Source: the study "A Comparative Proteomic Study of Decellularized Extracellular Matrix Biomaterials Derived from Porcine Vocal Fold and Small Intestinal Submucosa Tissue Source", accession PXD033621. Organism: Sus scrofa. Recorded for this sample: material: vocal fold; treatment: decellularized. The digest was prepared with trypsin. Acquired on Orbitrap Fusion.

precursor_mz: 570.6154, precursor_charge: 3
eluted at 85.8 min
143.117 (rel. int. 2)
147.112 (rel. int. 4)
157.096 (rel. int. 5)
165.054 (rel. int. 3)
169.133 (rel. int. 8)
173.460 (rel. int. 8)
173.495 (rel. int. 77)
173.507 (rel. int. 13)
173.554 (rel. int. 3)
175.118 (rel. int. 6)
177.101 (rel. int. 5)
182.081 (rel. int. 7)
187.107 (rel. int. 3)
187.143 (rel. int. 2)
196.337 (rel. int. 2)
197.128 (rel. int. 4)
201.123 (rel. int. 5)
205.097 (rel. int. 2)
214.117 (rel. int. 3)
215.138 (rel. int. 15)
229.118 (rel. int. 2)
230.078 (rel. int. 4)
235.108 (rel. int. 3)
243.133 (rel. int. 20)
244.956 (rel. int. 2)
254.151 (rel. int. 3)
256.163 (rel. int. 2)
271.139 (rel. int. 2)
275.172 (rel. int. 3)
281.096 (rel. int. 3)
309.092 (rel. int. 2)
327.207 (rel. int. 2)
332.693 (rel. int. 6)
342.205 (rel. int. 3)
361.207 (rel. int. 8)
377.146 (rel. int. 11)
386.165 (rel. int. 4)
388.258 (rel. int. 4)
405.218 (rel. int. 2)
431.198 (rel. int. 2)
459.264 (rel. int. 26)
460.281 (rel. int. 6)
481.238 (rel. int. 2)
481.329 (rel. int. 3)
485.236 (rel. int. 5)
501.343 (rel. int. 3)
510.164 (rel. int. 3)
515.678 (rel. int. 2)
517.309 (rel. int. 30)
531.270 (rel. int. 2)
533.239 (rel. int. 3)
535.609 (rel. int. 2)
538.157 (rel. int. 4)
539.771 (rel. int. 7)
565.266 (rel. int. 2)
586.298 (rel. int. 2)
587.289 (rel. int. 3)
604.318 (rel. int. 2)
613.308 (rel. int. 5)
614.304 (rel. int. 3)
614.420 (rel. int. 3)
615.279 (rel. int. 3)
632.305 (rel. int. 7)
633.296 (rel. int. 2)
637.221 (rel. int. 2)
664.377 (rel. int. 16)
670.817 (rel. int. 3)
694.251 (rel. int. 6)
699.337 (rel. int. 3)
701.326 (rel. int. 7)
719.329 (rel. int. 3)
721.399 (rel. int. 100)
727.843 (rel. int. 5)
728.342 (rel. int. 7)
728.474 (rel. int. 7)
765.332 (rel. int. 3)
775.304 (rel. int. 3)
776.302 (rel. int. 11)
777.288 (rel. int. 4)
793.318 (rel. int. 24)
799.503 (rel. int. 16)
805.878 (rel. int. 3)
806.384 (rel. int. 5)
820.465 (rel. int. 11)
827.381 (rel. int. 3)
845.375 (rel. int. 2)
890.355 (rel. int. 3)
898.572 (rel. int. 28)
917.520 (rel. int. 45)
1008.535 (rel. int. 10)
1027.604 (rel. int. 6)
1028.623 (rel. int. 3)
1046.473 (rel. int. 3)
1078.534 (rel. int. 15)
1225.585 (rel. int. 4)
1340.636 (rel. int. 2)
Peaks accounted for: 175.118 (y1+); 460.281 (y3+); 517.309 (y4+); 664.377 (y5+); 332.693 (y5++); 721.399 (y6+); 361.207 (y6++); 820.465 (y7+); 917.520 (y8+); 459.264 (y8++); 1078.534 (y9+); 539.771 (y9++); 1225.585 (y10+); 613.308 (y10++); 1340.636 (y11+); 670.817 (y11++); 727.843 (y12++); 805.878 (y14++); 157.096 (b2+); 256.163 (b3+); 485.236 (b5+); 632.305 (b6+); 793.318 (b7+); 890.355 (b8+); 1046.473 (b10+); 719.329 (y12-NH3++); 614.304 (b6-H2O+); 615.279 (b6-NH3+); 775.304 (b7-H2O+); 776.302 (b7-NH3+); 169.133 (internal-PV-CO); 177.101 (internal-GF-CO); 197.128 (internal-PV); 205.097 (internal-GF); 214.117 (internal-VN); 230.078 (internal-ND); 254.151 (internal-PVG); 271.139 (internal-GVN); 281.096 (internal-FC[+58.0055]-CO); 309.092 (internal-FC[+58.0055]); 377.146 (internal-NDF); 386.165 (internal-GVND); 538.157 (internal-NDFC[+58.0055]); 728.342 (y12++ 13C); 806.384 (y14++ 13C)
Peptide call: VGVNDFC[+58.0055]PVGFGVK[+58.0055]R
Conf.: 75%
Observed mass: 1708.824 Da